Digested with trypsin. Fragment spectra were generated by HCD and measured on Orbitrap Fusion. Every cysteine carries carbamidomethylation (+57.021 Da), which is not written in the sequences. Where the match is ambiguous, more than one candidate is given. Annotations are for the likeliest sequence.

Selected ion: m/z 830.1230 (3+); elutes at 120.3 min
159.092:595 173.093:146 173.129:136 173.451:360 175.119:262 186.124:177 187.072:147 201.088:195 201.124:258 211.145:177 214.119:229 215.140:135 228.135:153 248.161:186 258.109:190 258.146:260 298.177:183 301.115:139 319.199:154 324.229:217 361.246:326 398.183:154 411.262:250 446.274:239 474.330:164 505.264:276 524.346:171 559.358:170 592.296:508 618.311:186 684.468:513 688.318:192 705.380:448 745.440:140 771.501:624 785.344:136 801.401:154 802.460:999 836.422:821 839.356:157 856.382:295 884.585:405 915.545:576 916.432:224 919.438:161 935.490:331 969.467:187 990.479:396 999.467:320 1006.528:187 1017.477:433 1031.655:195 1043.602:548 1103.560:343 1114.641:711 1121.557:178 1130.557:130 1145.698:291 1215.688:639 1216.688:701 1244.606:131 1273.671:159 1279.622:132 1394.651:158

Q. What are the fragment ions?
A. y2 +TK (248.161); y3 +L (361.246); y4 +I (474.330); y6 +PL (684.468); y7 +S (771.501); y8 +I (884.585); y9 +F (1031.655); y10 +N (1145.698); b2 +LS (201.124); b6 (688.318); b7 +L (801.401); b8 +D (916.432); b9 +T (1017.477); b10 +I (1130.557); b11 +N (1244.606); b9-H2O (999.467); a2 (173.129); ISP internal (298.177); PLI internal (324.229); ISPL internal (411.262)

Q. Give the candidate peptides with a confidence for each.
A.
1. LSDKEDLDTINVNFISPLILTK, probability 99%